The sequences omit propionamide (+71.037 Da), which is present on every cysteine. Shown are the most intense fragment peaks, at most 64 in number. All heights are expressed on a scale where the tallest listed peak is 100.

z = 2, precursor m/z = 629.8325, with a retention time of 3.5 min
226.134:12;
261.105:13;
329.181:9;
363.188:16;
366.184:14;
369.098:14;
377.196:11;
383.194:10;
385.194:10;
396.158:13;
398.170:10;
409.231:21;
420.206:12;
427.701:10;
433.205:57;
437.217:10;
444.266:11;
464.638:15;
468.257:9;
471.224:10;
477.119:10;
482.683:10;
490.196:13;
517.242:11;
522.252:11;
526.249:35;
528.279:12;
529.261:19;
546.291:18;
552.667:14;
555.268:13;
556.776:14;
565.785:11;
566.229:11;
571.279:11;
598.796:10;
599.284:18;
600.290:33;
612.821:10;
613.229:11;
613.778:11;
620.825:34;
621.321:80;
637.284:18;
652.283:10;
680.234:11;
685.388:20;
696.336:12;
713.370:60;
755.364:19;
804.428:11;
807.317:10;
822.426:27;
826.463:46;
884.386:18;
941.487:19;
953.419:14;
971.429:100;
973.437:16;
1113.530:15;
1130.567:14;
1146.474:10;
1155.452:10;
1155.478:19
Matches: {"KGNHYILN(deam)GNK": "75%", "KGNHYILNGN(deam)K": "15%"}
Localization is not certain.
Peaks accounted for, assuming the first: y4 = 433.205 | y5 = 546.291 | y7 = 822.426 | y10 = 1130.567 | y10++ = 565.785 | b4 = 437.217 | b5 = 600.290 | b6 = 713.370 | b7 = 826.463 | b8 = 941.487 | b10++ = 556.776 | y5-NH3 = 529.261 | y10-NH3 = 1113.530 | b4-NH3 = 420.206 | b6-NH3 = 696.336 | a4 = 409.231 | parent-H2O++ = 620.825 | parent-NH3++ = 621.321

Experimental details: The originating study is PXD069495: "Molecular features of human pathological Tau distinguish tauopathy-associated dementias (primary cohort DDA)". Source species: Homo sapiens. Conditions of this sample: material: cerebral cortex; clinical group: chronic traumatic encephalopathy; extract: sarkosyl-insoluble fraction. The enzyme used for digestion was trypsin. Analysis was carried out on timsTOF Pro.